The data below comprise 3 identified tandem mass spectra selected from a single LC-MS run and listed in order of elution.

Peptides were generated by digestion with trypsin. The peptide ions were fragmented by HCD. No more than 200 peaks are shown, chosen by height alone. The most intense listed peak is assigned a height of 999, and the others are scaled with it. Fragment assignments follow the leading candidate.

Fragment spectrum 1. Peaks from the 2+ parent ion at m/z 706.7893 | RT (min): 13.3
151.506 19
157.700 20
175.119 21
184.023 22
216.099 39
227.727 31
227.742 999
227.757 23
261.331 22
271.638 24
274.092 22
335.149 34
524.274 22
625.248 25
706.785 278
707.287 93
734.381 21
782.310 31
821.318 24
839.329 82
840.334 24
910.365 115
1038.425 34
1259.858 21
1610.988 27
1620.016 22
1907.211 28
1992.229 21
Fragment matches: 175.119 is y1, 335.149 is y2, 782.310 is y7, 839.329 is y8, 910.365 is y9, 1038.425 is y10, 821.318 is y8-18, 706.785 is precursor^2, 707.287 is precursor^2+i, 840.334 is y8+i
Proposed sequence: ASESQAGGSSSEC[+57.0215]R (prob. 90%)
Theoretical neutral mass: 1411.5634 Da
Mass error: +0.5 ppm

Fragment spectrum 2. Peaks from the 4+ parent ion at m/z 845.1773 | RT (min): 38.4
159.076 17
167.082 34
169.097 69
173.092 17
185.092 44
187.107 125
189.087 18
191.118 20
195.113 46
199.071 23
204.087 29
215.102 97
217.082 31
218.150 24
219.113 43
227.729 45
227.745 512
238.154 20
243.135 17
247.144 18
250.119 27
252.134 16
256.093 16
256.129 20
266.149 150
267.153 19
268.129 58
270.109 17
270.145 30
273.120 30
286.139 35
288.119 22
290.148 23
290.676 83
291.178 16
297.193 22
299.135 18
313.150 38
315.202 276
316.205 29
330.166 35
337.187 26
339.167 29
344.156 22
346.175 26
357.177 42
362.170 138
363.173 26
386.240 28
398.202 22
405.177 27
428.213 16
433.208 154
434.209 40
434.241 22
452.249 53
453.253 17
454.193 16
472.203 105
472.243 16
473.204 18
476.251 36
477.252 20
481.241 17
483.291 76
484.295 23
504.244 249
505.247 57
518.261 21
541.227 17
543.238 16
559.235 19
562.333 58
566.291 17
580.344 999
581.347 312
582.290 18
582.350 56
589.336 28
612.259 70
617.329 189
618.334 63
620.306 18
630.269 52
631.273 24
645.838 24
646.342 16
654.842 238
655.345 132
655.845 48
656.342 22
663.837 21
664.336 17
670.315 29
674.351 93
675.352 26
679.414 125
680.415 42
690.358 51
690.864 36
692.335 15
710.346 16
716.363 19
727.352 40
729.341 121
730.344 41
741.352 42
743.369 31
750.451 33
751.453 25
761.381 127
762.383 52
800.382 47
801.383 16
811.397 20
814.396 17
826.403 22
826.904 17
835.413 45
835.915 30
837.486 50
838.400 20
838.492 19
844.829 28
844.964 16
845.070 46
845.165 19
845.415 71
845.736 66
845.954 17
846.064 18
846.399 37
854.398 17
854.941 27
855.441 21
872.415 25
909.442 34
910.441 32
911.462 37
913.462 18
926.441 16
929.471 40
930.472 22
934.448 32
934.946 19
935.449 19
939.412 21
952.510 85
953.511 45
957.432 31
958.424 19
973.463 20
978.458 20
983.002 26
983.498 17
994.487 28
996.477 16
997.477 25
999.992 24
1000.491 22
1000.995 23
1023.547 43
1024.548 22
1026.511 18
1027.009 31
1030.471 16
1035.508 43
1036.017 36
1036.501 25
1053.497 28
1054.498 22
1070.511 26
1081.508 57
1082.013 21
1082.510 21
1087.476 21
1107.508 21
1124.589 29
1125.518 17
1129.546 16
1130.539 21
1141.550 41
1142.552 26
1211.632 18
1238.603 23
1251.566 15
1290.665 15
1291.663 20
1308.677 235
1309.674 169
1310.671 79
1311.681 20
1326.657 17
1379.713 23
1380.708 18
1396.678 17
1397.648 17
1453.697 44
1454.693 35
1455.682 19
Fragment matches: 218.150 is y2, 315.202 is y3, 386.240 is y4, 483.291 is y5, 580.344 is y6, 290.676 is y6^2, 679.414 is y7, 750.451 is y8, 837.486 is y9, 952.510 is y10, 1023.547 is y11, 1124.589 is y12, 1211.632 is y13, 1308.677 is y14, 654.842 is y14^2, 1379.713 is y15, 690.358 is y15^2, 854.941 is y18^2, 983.002 is y21^2, 215.102 is b2, 362.170 is b3, 433.208 is b4, 504.244 is b5, 617.329 is b6, 674.351 is b7, 761.381 is b8, 929.471 is b10, 1326.657 is b15, 297.193 is y3-18, 1290.665 is y14-18, 1291.663 is y14-17, 645.838 is y14-18^2, 344.156 is b3-18, 743.369 is b8-18, 911.462 is b10-18, 187.107 is a2, 476.251 is a5, 589.336 is a6, 159.076 is int(TG), 167.082 is int(SP-18), 169.097 is int(PA), 173.092 is int(AT), 185.092 is int(SP), 189.087 is int(ST), 191.118 is int(FA-28), 195.113 is int(PP), 199.071 is int(SE-18), 217.082 is int(SE), 219.113 is int(FA), 243.135 is int(EL), 247.144 is int(VF), 252.134 is int(PAT-18), 256.129 is int(SPA), 266.149 is int(PAP), 268.129 is int(PST-18), 270.109 is int(ASE-18), 270.145 is int(PAT), 273.120 is int(SGQ), 286.139 is int(PST), 288.119 is int(ASE), 290.148 is int(FAA), 313.150 is int(GSPA), 330.166 is int(SEL), 337.187 is int(PAPA), 357.177 is int(APST), 398.202 is int(PATGA), 434.241 is int(PPAPA), 472.203 is int(PSTAD), 559.235 is int(PSTADS), 267.153 is int(PAP)+i, 291.178 is y6^2+i, 316.205 is y3+i, 363.173 is b3+i, 434.209 is b4+i, 473.204 is int(PSTAD)+i, 477.252 is a5+i, 484.295 is y5+i, 505.247 is b5+i, 581.347 is y6+i, 582.350 is y6+2i, 618.334 is b6+i, 646.342 is y14-18^2+i, 655.345 is y14^2+i, 655.845 is y14^2+2i, 656.342 is y14^2+3i, 675.352 is b7+i, 680.415 is y7+i, 690.864 is y15^2+i, 751.453 is y8+i, 762.383 is b8+i, 838.492 is y9+i, 855.441 is y18^2+i, 930.472 is b10+i, 953.511 is y10+i, 983.498 is y21^2+i, 1024.548 is y11+i, 1309.674 is y14+i, 1310.671 is y14+2i, 1311.681 is y14+3i, 1380.708 is y15+i
Proposed sequence: DVFAALGSPAPATGASGQASELAPSTADSAVPPAPAK (prob. 99%)
Theoretical neutral mass: 3376.6787 Da
Mass error: +0.4 ppm

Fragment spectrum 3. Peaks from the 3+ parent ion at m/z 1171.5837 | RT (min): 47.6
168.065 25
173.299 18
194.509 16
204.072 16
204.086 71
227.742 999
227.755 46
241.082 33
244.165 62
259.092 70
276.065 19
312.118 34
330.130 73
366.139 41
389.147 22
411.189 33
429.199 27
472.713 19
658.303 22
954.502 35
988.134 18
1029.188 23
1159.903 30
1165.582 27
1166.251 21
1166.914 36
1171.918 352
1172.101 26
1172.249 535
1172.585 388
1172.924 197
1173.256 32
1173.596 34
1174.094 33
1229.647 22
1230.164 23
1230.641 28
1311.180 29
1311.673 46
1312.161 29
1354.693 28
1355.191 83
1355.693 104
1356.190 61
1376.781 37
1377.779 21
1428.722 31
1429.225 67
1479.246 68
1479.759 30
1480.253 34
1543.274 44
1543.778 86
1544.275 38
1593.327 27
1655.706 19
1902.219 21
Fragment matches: 244.165 is y2, 954.502 is y9, 1376.781 is y13, 1229.647 is y22^2, 1311.180 is y23^2, 1354.693 is y24^2, 259.092 is b2, 330.130 is b3, 429.199 is b4, 658.303 is b6, 241.082 is b2-18, 312.118 is b3-18, 411.189 is b4-18, 1165.582 is precursor-18^3, 389.147 is int(LC[+57.0215]D), 1311.673 is y23^2+i, 1355.191 is y24^2+i, 1355.693 is y24^2+2i, 1356.190 is y24^2+3i, 1377.779 is y13+i
Proposed sequence: EEAVQTFSYLC[+57.0215]DLIESNHPIVLGPNNTNLPK (prob. 90%)
Theoretical neutral mass: 3511.7293 Da
Mass error: -0.0 ppm